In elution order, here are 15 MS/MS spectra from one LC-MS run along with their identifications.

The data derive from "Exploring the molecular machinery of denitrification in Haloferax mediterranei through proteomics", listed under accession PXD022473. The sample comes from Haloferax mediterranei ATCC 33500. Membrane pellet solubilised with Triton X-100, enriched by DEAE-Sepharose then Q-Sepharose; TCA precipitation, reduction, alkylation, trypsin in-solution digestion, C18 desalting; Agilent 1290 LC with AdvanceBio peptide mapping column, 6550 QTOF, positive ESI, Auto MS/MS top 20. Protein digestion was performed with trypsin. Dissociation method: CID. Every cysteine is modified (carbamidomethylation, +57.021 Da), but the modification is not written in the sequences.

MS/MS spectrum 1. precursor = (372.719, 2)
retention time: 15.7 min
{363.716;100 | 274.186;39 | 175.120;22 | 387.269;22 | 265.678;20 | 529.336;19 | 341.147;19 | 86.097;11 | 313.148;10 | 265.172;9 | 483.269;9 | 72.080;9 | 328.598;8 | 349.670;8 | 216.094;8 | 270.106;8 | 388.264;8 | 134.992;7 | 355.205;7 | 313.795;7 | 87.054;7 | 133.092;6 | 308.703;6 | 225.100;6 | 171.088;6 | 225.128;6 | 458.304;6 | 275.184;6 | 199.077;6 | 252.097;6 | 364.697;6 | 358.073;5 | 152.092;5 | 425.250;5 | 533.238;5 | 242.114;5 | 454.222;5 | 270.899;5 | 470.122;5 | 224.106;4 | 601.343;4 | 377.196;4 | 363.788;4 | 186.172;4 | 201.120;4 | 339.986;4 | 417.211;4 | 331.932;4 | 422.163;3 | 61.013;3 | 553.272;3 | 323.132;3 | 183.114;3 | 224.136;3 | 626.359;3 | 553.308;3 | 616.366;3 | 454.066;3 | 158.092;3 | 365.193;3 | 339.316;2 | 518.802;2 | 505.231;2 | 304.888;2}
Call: QSAALVR
Confidence: 99%
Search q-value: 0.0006
From protein: DUF7847 domain-containing protein (HFX_5073, I3R9J8)
Taxon: Haloferax mediterranei
Residues the ladder does not order: none
Fragment ions: 175.120: y1, 274.186: y2, 387.269: y3, 458.304: y4, 529.336: y5, 265.172: y5 2+, 616.366: y6, 216.094: b2, 158.092: y1-NH3, 270.106: b3-NH3, 341.147: b4-NH3, 454.222: b5-NH3, 553.308: b6-NH3, 363.716: parent-H2O 2+, 72.080: imm. V, 86.097: imm. L/I

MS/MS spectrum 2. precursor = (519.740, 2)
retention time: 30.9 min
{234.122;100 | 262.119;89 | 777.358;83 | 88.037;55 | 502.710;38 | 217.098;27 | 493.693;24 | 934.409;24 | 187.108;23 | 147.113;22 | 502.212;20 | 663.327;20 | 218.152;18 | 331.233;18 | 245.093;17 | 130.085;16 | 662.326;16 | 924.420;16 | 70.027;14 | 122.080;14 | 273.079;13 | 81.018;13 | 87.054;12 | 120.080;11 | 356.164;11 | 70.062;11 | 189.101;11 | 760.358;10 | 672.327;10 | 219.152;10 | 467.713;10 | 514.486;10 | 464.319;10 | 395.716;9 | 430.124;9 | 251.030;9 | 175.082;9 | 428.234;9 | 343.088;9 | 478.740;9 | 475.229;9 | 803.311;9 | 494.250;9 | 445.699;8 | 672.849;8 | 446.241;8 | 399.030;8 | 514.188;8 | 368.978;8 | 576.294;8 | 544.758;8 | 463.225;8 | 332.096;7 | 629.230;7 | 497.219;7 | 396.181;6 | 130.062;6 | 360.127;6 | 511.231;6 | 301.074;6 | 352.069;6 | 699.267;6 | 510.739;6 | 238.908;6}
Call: NFDSEDIAK
Confidence: 99%
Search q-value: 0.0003
From protein: Phosphonate ABC transporter ATP-binding protein (phnC2, I3R6I6)
Taxon: Haloferax mediterranei
Residues the ladder does not order: S4-D6
Fragment ions: 147.113: y1, 218.152: y2, 331.233: y3, 662.326: y6, 777.358: y7, 924.420: y8, 262.119: b2, 130.085: y1-NH3, 245.093: b2-NH3, 803.311: b7-H2O, 87.054: a1, 234.122: a2, 510.739: parent-H2O 2+, 511.231: parent-NH3 2+, 120.080: imm. F

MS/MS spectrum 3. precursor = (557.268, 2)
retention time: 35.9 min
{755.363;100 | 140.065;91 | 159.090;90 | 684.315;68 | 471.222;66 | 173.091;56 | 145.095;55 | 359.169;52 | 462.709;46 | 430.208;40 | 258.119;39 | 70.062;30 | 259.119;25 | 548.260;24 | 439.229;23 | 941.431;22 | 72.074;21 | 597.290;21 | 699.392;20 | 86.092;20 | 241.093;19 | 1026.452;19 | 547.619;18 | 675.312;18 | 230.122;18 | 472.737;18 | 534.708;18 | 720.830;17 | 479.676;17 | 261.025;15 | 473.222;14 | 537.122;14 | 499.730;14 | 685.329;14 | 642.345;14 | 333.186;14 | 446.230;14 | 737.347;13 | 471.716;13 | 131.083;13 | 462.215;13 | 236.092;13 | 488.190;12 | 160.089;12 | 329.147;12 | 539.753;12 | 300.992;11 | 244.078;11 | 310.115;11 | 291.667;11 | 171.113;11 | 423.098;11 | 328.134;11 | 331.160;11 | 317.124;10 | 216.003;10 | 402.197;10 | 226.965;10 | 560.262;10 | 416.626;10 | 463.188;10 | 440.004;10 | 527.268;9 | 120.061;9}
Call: TAWASASTYR
Confidence: 98%
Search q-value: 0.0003
From protein: Catalase-peroxidase (perA, I3R5Q4)
Taxon: Haloferax mediterranei
Residues the ladder does not order: T1-A2, A6-S7, T8-R10
Fragment ions: 439.229: y3, 597.290: y5, 684.315: y6, 755.363: y7, 941.431: y8, 471.222: y8 2+, 173.091: b2, 359.169: b3, 430.208: b4, 675.312: b7, 737.347: y7-H2O, 462.215: y8-H2O 2+, 462.709: y8-NH3 2+, 145.095: a2, 548.260: parent-H2O 2+, 258.119: internal-AW, 159.090: imm. W

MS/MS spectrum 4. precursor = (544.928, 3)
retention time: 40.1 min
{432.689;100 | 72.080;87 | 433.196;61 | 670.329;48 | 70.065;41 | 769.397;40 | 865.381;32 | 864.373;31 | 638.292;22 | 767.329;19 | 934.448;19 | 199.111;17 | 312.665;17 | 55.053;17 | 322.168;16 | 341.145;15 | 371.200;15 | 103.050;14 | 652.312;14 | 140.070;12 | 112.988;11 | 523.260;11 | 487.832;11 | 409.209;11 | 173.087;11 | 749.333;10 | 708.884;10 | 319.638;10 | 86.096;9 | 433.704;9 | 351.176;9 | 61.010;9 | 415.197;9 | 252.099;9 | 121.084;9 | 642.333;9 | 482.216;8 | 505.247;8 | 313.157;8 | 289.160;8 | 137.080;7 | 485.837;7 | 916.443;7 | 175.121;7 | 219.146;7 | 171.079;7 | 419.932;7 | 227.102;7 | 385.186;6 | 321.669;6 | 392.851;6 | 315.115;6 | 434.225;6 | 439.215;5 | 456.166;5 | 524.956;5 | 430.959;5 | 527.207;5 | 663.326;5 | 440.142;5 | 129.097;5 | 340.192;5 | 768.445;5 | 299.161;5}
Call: VNHATFVPENDAYR
Confidence: 99%
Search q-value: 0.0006
From protein: Large ribosomal subunit protein uL30 (rpl30P, I3R7N8)
Taxon: Haloferax mediterranei
Residues the ladder does not order: V1-H3, A4-T5, N10-Y13
Fragment ions: 175.121: y1, 638.292: y5, 767.329: y6, 351.176: b3, 523.260: b5, 670.329: b6, 769.397: b7, 505.247: b5-H2O, 652.312: b6-H2O, 642.333: a6, 227.102: internal-PE, 341.145: internal-PEN, 527.207: internal-PENDA, 70.065: imm. P, 72.080: imm. V

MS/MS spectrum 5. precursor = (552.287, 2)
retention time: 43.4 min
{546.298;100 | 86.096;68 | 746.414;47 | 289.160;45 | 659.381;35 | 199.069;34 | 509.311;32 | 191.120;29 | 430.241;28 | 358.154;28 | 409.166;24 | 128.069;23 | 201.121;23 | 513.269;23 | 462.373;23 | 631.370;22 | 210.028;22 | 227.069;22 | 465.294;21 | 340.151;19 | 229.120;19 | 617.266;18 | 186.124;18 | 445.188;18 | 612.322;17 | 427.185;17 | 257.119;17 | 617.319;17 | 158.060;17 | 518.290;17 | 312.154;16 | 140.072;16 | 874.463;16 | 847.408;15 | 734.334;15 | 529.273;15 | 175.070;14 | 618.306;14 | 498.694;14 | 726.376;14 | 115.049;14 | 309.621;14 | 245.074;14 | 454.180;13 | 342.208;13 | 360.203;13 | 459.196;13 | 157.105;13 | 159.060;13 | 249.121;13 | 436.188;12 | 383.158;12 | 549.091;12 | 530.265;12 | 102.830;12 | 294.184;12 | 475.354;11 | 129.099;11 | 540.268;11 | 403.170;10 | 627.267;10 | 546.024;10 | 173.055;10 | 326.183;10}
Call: EDISLSVANR
Confidence: 99%
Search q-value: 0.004
From protein: Heat-shock protein Hsp20 (hsp20_2, I3R1P2)
Taxon: Haloferax mediterranei
Residues the ladder does not order: E1-D2, S6-V7, N9-R10
Fragment ions: 289.160: y2, 360.203: y3, 546.298: y5, 659.381: y6, 746.414: y7, 245.074: b2, 445.188: b4, 529.273: y5-NH3, 227.069: b2-H2O, 340.151: b3-H2O, 427.185: b4-H2O, 540.268: b5-H2O, 86.096: imm. L/I

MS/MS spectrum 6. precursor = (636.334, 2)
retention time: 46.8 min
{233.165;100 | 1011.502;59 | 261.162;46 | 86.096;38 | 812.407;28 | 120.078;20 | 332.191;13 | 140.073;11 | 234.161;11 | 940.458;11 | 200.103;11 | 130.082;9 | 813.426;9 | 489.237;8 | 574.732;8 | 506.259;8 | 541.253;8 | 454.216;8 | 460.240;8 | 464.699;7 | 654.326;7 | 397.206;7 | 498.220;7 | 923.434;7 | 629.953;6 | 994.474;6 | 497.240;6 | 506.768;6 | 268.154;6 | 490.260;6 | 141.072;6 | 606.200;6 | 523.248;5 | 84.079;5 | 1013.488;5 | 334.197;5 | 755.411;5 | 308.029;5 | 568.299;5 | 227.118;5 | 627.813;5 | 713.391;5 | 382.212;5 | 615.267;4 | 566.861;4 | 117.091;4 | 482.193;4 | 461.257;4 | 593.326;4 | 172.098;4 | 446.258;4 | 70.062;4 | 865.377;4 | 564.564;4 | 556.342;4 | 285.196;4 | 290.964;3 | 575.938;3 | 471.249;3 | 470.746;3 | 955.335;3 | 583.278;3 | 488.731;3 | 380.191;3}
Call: FIAQGTLSGSYK
Confidence: 90%
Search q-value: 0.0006
From protein: Small ribosomal subunit protein uS7 (rps7, I3R1G8)
Taxon: Haloferax mediterranei
Residues the ladder does not order: F1-I2, G5-L7, S8-G9, S10-K12
Fragment ions: 397.206: y3, 541.253: y5, 812.407: y8, 940.458: y9, 470.746: y9 2+, 1011.502: y10, 506.259: y10 2+, 261.162: b2, 332.191: b3, 523.248: y5-H2O, 923.434: y9-NH3, 994.474: y10-NH3, 497.240: y10-H2O 2+, 713.391: b7-H2O, 233.165: a2, 627.813: parent-NH3 2+, 200.103: internal-AQ, 84.079: imm. K-NH3, 86.096: imm. L/I, 120.078: imm. F, 471.249: y9 2+ isotope

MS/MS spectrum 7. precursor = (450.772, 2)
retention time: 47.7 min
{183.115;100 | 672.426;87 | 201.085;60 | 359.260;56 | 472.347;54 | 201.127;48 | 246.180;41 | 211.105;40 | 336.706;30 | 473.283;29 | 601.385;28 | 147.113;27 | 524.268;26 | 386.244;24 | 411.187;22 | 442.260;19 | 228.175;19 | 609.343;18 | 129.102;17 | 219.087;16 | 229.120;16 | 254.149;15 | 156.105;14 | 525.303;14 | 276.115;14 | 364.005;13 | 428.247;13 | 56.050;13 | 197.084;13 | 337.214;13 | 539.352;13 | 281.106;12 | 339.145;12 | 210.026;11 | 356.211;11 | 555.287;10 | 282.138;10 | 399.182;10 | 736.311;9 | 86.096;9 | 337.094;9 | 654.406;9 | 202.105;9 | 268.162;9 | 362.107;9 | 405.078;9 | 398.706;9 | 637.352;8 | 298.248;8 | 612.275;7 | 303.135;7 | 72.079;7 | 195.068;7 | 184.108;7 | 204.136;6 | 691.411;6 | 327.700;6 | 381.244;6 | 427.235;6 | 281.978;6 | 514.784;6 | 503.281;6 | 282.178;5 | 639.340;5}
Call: EVAELIVK
Confidence: 99%
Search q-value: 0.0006
From protein: Serine hydroxymethyltransferase (glyA, A0A059TY94)
Taxon: Haloferax mediterranei
Residues the ladder does not order: E1-V2
Fragment ions: 147.113: y1, 246.180: y2, 359.260: y3, 472.347: y4, 601.385: y5, 672.426: y6, 229.120: b2, 129.102: y1-H2O, 654.406: y6-H2O, 211.105: b2-H2O, 411.187: b4-H2O, 524.268: b5-H2O, 637.352: b6-H2O, 201.127: a2, 442.260: parent-NH3 2+, 201.085: internal-AE, 72.079: imm. V, 86.096: imm. L/I

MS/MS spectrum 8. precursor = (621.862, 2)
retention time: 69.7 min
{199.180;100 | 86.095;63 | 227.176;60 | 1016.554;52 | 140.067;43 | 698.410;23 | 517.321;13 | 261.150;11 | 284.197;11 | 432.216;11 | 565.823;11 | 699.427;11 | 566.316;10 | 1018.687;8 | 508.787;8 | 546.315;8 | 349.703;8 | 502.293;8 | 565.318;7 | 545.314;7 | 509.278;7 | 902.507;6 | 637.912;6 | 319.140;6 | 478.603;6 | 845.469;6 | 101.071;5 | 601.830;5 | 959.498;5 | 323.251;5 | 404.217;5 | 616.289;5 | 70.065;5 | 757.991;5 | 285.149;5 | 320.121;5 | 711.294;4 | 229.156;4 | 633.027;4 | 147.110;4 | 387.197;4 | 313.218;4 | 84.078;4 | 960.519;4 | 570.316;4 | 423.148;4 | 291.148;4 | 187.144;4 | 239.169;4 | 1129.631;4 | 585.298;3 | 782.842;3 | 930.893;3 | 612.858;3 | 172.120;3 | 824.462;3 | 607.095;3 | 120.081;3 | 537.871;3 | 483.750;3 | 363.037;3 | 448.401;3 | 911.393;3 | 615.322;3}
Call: IIGGGFPVGAIGGK
Confidence: 90%
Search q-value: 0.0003
From protein: Glutamate-1-semialdehyde 2,1-aminomutase (hemL, I3R0S2)
Taxon: Haloferax mediterranei
Residues the ladder does not order: G5-F6, P7-V8, G9-K14
Fragment ions: 502.293: y6, 698.410: y8, 902.507: y10, 1016.554: y12, 508.787: y12 2+, 1129.631: y13, 565.318: y13 2+, 227.176: b2, 284.197: b3, 545.314: b6, 199.180: a2, 612.858: parent-H2O 2+, 319.140: internal-GGGF, 70.065: imm. P, 86.095: imm. L/I, 120.081: imm. F

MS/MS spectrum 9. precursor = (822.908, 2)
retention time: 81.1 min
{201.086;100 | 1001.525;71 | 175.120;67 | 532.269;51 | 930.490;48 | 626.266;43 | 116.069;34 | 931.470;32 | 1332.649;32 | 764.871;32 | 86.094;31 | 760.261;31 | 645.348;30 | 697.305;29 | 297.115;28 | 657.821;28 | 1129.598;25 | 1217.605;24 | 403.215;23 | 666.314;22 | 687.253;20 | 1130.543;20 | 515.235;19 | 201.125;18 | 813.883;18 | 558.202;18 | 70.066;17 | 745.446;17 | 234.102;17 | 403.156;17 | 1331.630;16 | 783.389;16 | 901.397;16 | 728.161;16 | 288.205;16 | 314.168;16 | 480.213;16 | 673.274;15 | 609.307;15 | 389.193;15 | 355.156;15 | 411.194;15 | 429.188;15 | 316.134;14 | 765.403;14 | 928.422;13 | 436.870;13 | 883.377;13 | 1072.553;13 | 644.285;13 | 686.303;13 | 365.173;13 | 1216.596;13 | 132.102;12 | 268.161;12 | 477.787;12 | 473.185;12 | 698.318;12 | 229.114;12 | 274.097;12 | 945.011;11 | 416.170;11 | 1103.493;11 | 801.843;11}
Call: EAIDSGAAADVLEDLR
Confidence: 99%
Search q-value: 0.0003
From protein: Anthranilate phosphoribosyltransferase (trpD, I3R6V5)
Taxon: Haloferax mediterranei
Residues the ladder does not order: E1-A2, A9-D10, E13-D14
Fragment ions: 175.120: y1, 288.205: y2, 532.269: y4, 645.348: y5, 930.490: y8, 1001.525: y9, 1072.553: y10, 1129.598: y11, 1216.596: y12, 1331.630: y13, 666.314: y13 2+, 201.086: b2, 314.168: b3, 429.188: b4, 644.285: b7, 901.397: b10, 515.235: y4-NH3, 657.821: y13-NH3 2+, 411.194: b4-H2O, 626.266: b7-H2O, 697.305: b8-H2O, 883.377: b10-H2O, 813.883: parent-H2O 2+, 86.094: imm. L/I

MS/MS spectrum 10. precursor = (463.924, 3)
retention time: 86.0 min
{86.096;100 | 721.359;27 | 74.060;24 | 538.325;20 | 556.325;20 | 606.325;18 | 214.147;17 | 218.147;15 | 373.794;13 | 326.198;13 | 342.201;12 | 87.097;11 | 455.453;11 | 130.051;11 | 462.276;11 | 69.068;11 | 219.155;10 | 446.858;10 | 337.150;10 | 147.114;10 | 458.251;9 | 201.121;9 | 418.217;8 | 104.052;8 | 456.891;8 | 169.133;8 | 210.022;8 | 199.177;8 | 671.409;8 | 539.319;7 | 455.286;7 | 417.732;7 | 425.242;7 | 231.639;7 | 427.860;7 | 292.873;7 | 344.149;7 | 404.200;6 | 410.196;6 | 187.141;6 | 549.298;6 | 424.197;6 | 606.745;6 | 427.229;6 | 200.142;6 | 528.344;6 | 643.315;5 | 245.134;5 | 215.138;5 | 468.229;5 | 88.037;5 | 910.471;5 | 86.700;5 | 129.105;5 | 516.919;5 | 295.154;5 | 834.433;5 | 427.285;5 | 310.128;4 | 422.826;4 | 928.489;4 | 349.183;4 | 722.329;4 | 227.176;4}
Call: LLDITLDGSIMAK
Confidence: 99%
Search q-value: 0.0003
From protein: AIM24 family protein (HFX_1448, I3R4J6)
Taxon: Haloferax mediterranei
Residues the ladder does not order: I10-M11
Fragment ions: 147.114: y1, 74.060: y1 2+, 218.147: y2, 462.276: y4, 231.639: y4 2+, 549.298: y5, 606.325: y6, 721.359: y7, 834.433: y8, 227.176: b2, 342.201: b3, 455.286: b4, 556.325: b5, 928.489: b9, 201.121: y2-NH3, 295.154: y6-NH3 2+, 538.325: b5-H2O, 910.471: b9-H2O, 199.177: a2, 458.251: parent-NH3 3+, 187.141: internal-IT-CO, 215.138: internal-IT, 86.096: imm. L/I, 104.052: imm. M

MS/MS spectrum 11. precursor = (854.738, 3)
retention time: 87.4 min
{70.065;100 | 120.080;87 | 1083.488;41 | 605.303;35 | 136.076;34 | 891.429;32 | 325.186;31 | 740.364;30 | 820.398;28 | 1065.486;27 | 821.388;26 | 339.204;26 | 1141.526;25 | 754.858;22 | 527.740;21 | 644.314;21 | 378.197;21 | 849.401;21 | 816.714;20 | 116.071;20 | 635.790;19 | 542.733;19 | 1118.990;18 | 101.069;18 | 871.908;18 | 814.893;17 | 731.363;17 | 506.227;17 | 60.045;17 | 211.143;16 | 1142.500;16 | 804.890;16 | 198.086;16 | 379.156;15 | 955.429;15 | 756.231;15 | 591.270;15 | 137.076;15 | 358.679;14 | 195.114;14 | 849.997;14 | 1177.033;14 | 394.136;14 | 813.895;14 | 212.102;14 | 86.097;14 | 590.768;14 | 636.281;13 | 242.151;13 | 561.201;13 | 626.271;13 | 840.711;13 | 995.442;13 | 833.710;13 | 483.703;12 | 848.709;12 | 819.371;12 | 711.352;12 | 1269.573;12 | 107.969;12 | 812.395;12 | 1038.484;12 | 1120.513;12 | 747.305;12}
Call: ETGKEVEYFPLQSYASQVEAMR
Confidence: 90%
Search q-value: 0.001
Residues the ladder does not order: E1-V6, E7-Y8, S16-Q17, E19-R22
Fragment ions: 506.227: y4, 605.303: y5, 820.398: y7, 891.429: y8, 527.740: y9 2+, 1141.526: y10, 1269.573: y11, 740.364: y13 2+, 813.895: y14 2+, 644.314: b6, 1083.488: b9, 590.768: b10 2+, 711.352: b12 2+, 754.858: b13 2+, 871.908: b15 2+, 358.679: y6-NH3 2+, 731.363: y13-H2O 2+, 804.890: y14-H2O 2+, 1065.486: b9-H2O, 1120.513: b20-NH3 2+, 211.143: internal-PL, 379.156: internal-QSY, 60.045: imm. S, 70.065: imm. P, 86.097: imm. L/I, 101.069: imm. Q, 120.080: imm. F, 136.076: imm. Y, 591.270: b10 2+ isotope

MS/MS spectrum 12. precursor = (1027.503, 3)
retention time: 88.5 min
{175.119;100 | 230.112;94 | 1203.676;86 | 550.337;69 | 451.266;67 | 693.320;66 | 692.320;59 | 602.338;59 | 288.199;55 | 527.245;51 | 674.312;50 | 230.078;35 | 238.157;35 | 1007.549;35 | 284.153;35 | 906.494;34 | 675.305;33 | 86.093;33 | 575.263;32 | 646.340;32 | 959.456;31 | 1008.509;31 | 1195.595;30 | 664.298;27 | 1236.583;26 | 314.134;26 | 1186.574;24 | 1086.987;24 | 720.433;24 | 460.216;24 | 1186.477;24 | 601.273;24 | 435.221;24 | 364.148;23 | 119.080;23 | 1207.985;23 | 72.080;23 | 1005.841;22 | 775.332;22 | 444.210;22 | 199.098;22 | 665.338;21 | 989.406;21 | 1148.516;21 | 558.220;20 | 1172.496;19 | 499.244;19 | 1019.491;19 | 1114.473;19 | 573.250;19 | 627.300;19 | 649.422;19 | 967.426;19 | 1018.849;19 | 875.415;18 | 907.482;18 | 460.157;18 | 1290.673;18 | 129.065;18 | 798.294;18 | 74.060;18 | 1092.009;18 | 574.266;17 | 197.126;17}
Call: TQTFDVPTQEAITEDNSPVTADAVVYIR
Confidence: 90%
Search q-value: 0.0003
From protein: Phosphoesterase (hflC, I3R0L7)
Taxon: Haloferax mediterranei
Residues the ladder does not order: T1-Q2, T3-V6, P7-S17, P18-V19, A21-D22, A23-V24
Fragment ions: 175.119: y1, 288.199: y2, 451.266: y3, 550.337: y4, 720.433: y6, 906.494: y8, 1007.549: y9, 1203.676: y11, 602.338: y11 2+, 230.112: b2, 692.320: b6, 1186.574: y22-NH3 2+, 314.134: b3-NH3, 460.216: b4-H2O, 674.312: b6-H2O, 675.305: b6-NH3, 74.060: a1, 197.126: internal-VP, 230.078: internal-DN, 364.148: internal-TFD, 527.245: internal-PTQEA, 72.080: imm. V

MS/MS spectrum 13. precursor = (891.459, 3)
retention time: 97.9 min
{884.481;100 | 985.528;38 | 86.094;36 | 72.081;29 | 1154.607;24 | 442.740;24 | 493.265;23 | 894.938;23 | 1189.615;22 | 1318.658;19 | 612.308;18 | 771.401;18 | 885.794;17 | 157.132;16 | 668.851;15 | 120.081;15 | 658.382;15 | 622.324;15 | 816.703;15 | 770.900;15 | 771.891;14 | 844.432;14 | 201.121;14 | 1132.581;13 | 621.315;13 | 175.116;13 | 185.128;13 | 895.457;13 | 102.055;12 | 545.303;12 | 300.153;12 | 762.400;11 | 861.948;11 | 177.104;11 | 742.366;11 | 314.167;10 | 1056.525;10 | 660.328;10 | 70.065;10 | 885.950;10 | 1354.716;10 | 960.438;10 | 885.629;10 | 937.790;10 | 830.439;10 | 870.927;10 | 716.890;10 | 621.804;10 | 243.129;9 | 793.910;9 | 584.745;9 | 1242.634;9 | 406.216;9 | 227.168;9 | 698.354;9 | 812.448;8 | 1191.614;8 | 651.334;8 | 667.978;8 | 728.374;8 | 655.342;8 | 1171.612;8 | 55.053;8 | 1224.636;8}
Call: LAELLDRDEVSIEGFTPELGLAER
Confidence: 99%
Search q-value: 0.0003
From protein: Signal peptide peptidase SppA (sppA, I3R2W6)
Taxon: Haloferax mediterranei
Residues the ladder does not order: L1-A2, L4-V10, P17-E18, G20-E23
Fragment ions: 175.116: y1, 545.303: y5, 658.382: y6, 884.481: y8, 442.740: y8 2+, 985.528: y9, 493.265: y9 2+, 1132.581: y10, 1189.615: y11, 1318.658: y12, 185.128: b2, 314.167: b3, 1154.607: b10, 621.315: b11 2+, 1354.716: b12, 770.900: b14 2+, 844.432: b15 2+, 894.938: b16 2+, 1171.612: y11-H2O, 651.334: y12-NH3 2+, 612.308: b11-H2O 2+, 668.851: b12-H2O 2+, 885.950: b16-H2O 2+, 157.132: a2, 885.794: parent-NH3 3+, 201.121: internal-SI, 300.153: internal-IEG, 70.065: imm. P, 72.081: imm. V, 86.094: imm. L/I, 102.055: imm. E, 120.081: imm. F, 771.401: b14 2+ isotope

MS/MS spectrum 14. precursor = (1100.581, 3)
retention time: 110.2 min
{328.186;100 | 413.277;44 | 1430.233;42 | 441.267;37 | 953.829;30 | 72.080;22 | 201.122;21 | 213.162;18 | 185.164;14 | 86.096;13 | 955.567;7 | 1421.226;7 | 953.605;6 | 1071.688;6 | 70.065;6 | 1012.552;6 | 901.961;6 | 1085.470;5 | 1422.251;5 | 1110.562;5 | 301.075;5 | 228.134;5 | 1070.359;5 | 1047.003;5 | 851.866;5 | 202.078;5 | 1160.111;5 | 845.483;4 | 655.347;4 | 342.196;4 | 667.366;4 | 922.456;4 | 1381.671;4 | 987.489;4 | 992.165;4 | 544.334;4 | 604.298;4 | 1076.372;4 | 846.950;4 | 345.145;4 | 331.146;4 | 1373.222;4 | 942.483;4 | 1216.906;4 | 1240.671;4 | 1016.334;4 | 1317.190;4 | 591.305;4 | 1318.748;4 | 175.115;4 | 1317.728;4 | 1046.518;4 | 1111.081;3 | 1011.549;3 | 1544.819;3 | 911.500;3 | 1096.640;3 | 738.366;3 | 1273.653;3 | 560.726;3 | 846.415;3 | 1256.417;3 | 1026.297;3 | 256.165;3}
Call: VLDIPESNLVQATVESQHVDLGPSLDLAALR
Confidence: 90%
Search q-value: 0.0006
From protein: Uncharacterized protein (HFX_0293, I3R1C2)
Taxon: Haloferax mediterranei
Residues the ladder does not order: V1-L2, P5-E6, N8-L9, Q11-V19, D20-L21, P23-L30
Fragment ions: 175.115: y1, 955.567: y9, 1012.552: y10, 1240.671: y12, 1110.562: y21 2+, 1160.111: y22 2+, 1273.653: y24 2+, 1317.190: y25 2+, 1430.233: y27 2+, 213.162: b2, 328.186: b3, 441.267: b4, 667.366: b6, 901.961: y17-H2O 2+, 1373.222: y26-NH3 2+, 1421.226: y27-H2O 2+, 185.164: a2, 201.122: internal-TV, 228.134: internal-NL, 256.165: internal-LAA, 70.065: imm. P, 72.080: imm. V, 86.096: imm. L/I

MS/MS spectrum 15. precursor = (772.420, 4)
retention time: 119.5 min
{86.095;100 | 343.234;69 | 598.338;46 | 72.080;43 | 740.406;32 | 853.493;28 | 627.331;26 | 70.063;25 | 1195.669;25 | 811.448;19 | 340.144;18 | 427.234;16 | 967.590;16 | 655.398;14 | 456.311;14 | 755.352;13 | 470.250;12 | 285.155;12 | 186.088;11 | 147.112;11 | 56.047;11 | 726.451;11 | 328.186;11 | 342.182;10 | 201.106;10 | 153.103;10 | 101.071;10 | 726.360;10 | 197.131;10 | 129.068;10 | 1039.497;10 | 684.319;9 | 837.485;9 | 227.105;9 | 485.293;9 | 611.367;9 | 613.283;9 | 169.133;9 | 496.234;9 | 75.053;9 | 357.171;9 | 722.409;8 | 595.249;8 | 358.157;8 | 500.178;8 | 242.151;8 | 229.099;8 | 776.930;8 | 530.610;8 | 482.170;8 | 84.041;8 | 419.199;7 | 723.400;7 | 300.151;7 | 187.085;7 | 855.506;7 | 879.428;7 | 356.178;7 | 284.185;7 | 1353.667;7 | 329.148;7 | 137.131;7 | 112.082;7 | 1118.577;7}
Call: ELDVGILLPETGDLAAVGQPMIQAAQIPVK
Confidence: 90%
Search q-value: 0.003
Residues the ladder does not order: E1-D3, V4-I6, P9-L14, A15-Q19, P20-M21, I22-Q23, A25-Q26, P28-V29
Fragment ions: 147.112: y1, 343.234: y3, 456.311: y4, 655.398: y6, 726.451: y7, 967.590: y9, 1195.669: y11, 598.338: y11 2+, 811.448: y16 2+, 358.157: b3, 627.331: b6, 740.406: b7, 853.493: b8, 837.485: y8-NH3, 340.144: b3-H2O, 496.234: b5-H2O, 722.409: b7-H2O, 229.099: internal-PM, 300.151: internal-DLA, 342.182: internal-PMI, 357.171: internal-GDLA, 70.063: imm. P, 72.080: imm. V, 86.095: imm. L/I, 101.071: imm. Q